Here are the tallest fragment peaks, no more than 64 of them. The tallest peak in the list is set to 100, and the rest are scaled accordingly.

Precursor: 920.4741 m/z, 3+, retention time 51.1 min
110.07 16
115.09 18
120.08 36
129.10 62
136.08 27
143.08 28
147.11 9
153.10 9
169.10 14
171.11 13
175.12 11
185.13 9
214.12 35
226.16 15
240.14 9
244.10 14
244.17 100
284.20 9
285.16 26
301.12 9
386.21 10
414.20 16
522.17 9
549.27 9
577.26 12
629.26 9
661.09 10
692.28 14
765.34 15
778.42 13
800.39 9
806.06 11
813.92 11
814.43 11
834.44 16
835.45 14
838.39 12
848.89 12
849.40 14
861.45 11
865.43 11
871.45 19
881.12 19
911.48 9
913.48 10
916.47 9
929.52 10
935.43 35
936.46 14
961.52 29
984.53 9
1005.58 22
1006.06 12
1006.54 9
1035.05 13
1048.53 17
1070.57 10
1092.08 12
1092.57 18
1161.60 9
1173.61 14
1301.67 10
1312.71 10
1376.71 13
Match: LGNEYNFPVVHLSQLLGLAM[Oxidation]GMDPK [low, 60%]; or LGNEYNFPVVHLSQLLGLAMGM[Oxidation]DPK [low, 40%]
These differ only in where the modification sits.
Species: Methanococcus maripaludis
Annotation (top candidate):
- 110.07: Imm-H
- 120.08: Imm-F
- 129.10: y1-H2O
- 136.08: Imm-Y
- 147.11: y1
- 153.10: b2-H2O
- 171.11: b2
- 185.13: internal LA
- 226.16: y2-H2O
- 244.10: internal NE
- 244.17: y2
- 284.20: internal LLG
- 285.16: b3
- 301.12: internal GNE
- 386.21: a4
- 414.20: b4
- 549.27: a5
- 577.26: b5
- 765.34: y7
- 813.92: y15^2+
- 838.39: b7
- 929.52: y18-CH4SO^2+
- 935.43: b8
- 961.52: y18^2+
- 984.53: y10-CH4SO
- 1035.05: y19^2+
- 1048.53: y10
- 1092.08: y20^2+
- 1161.60: y11
- 1173.61: y21^2+
- 1312.71: y13-CH4SO
- 1376.71: y13

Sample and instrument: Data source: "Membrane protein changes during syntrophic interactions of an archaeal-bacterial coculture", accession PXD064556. The study's record names Nitratidesulfovibrio vulgaris str. Hildenborough and Methanococcus maripaludis S2. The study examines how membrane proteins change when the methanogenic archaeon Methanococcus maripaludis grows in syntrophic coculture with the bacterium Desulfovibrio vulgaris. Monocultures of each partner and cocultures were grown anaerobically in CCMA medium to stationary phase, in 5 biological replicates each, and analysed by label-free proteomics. Conditions of this sample: material: whole cells; medium: CCMA medium, anaerobic, 37 °C; time: stationary phase. Digestion: trypsin. Instrument: Orbitrap Exploris 480 (fragmentation by HCD).